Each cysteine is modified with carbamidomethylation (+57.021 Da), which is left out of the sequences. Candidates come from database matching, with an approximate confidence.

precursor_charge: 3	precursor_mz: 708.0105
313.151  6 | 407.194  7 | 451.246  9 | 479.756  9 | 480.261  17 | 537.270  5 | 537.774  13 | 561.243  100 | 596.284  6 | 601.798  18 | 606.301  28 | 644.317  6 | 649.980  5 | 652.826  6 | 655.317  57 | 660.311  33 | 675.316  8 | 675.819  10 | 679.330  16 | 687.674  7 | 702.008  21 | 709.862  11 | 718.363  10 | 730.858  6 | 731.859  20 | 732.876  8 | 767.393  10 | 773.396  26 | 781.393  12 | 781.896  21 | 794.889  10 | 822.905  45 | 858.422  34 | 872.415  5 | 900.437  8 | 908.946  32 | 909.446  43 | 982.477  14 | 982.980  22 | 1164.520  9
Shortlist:
1) SAFTAGQKEEN[+0.9840]GKLVPCER [0.99]
Formula: C89H144N26O32S | Cleavages seen: 11 of 18
Matched peaks:
561.243: y4
660.311: y5
773.396: y6
451.246: y7 2+
479.756: y8 2+
537.270: y9 2+
601.798: y10 2+
822.905: y14 2+
858.422: y15 2+
908.946: y16 2+
606.301: y16 3+
982.477: y17 2+
655.317: y17 3+
407.194: b4
1164.520: b11
675.316: b13 2+
731.859: b14 2+
781.393: b15 2+
900.437: y16-NH3 2+
702.008: prec-H2O 3+
675.819: b13 2+ isotope
781.896: b15 2+ isotope
909.446: y16 2+ isotope
982.980: y17 2+ isotope

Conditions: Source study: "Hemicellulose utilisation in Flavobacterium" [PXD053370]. Sample from Flavobacterium sp. F52. The sample: strain: DSM2064 (UW101); material: whole cells; medium: minimal A medium with xyloglucan. The proteins underwent trypsin digestion. Spectra from Orbitrap Fusion.